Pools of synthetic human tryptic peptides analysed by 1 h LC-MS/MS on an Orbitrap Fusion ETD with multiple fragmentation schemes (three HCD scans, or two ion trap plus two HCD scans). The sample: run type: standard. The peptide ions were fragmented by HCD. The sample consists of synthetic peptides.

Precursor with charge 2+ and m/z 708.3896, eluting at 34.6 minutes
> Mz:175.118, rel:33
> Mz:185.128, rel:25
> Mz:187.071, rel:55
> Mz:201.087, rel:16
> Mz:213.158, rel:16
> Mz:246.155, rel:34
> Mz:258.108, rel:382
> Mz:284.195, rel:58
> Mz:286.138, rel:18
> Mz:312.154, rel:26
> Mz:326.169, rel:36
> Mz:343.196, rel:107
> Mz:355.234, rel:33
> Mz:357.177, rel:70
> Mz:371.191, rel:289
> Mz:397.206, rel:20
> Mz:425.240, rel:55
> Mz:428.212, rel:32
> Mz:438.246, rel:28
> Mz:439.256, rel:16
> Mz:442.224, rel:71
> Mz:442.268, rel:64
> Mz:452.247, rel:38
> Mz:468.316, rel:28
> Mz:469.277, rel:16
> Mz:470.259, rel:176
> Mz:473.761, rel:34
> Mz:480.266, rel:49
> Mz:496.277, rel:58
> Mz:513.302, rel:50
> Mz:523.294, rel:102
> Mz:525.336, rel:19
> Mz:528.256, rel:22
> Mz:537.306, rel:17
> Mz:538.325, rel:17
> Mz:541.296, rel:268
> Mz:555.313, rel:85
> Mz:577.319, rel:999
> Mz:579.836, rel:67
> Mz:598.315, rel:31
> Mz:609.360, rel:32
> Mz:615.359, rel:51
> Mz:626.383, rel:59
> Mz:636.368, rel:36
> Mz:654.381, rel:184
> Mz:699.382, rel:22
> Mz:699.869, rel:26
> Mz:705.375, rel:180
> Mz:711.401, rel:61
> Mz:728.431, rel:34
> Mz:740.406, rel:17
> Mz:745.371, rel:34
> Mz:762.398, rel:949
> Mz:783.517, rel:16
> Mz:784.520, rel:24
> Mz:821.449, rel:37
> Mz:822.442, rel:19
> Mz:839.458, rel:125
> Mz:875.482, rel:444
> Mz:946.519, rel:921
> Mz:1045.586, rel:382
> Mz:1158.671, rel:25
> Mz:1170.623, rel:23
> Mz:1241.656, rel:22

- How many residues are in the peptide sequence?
  Peptide length = 14 residues.

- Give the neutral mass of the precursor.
  The calculation (m/z − 1.00728) × 2 returns 1414.765 Da.

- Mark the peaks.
  175.118,y1
246.155,y2
480.266,y4
577.319,y5
705.375,y6
762.398,y7
875.482,y8
438.246,y8++
946.519,y9
473.761,y9++
1045.586,y10
523.294,y10++
1158.671,y11
579.836,y11++
615.359,y12++
187.071,b2
258.108,b3
371.191,b4
470.259,b5
541.296,b6
654.381,b7
711.401,b8
839.458,b9
1170.623,b12
1241.656,b13
745.371,y7-NH3
452.247,b5-H2O
636.368,b7-H2O
821.449,b9-H2O
343.196,a4
442.268,a5
513.302,a6
626.383,a7
699.382,parent-H2O++
699.869,parent-NH3++
185.128,int(AL)
201.087,int(EA)
213.158,int(LV)
284.195,int(ALV)
355.234,int(ALVA)

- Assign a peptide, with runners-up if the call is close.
  GEALVALGQPPHAR 99%

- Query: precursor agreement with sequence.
  m/z calculated: 708.3913. Resulting error: -2.4 ppm.